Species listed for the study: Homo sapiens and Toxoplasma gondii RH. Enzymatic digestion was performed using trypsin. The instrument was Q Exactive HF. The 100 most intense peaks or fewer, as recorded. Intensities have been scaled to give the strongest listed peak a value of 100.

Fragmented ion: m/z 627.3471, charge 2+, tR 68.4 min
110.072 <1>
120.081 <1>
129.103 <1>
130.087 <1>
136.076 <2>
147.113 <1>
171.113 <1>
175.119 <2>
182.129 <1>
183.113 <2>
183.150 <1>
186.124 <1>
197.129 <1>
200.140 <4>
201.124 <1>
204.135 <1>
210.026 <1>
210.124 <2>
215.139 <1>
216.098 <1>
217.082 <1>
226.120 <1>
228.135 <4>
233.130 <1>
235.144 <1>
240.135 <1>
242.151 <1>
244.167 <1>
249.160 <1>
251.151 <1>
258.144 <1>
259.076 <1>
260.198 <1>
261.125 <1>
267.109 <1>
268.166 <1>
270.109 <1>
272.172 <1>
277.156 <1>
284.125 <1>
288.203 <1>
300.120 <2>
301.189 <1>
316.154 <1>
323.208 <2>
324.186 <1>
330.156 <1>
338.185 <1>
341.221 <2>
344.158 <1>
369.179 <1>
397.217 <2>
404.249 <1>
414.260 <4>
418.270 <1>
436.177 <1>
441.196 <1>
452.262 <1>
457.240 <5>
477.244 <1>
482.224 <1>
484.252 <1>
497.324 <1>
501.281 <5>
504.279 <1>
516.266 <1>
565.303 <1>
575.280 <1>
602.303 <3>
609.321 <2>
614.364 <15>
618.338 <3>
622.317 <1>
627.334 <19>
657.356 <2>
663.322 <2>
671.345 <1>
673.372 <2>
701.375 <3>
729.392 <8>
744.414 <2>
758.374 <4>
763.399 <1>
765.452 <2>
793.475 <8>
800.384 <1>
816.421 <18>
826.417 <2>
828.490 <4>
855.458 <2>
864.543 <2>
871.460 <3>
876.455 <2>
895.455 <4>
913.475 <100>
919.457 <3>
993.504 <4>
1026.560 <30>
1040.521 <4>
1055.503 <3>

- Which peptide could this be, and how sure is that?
  * QVLPSDLSPAAR	0.99

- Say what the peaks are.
  175.12 is y1+, 183.11 is int(LS-H2O), 200.14 is a2+, 201.12 is int(LS), 210.12 is b2-H2O+, 228.14 is b2+, 240.14 is int(PAA), 300.12 is int(PSD), 316.15 is int(SDL), 323.21 is b3-H2O+, 341.22 is b3+, 397.22 is y4-NH3+, 457.24 is y9++, 484.25 is y5-NH3+, 501.28 is y5+, 614.36 is y6+, 618.34 is parent-H2O++, 622.32 is b6-H2O+, 729.39 is y7+, 816.42 is y8+, 913.48 is y9+, 1026.56 is y10+

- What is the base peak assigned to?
  At m/z 913.475 the ion is y9+, which denotes the last 9 residues (PSDLSPAAR), charge 1+.

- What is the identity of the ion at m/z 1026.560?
  m/z 1026.560 is y10+: the last 10 residues (LPSDLSPAAR), charge 1+.

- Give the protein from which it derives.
  AP2 domain transcription factor AP2X-4 (BN1205_064720, B9Q7F5, Toxoplasma gondii), residues 795 to 806.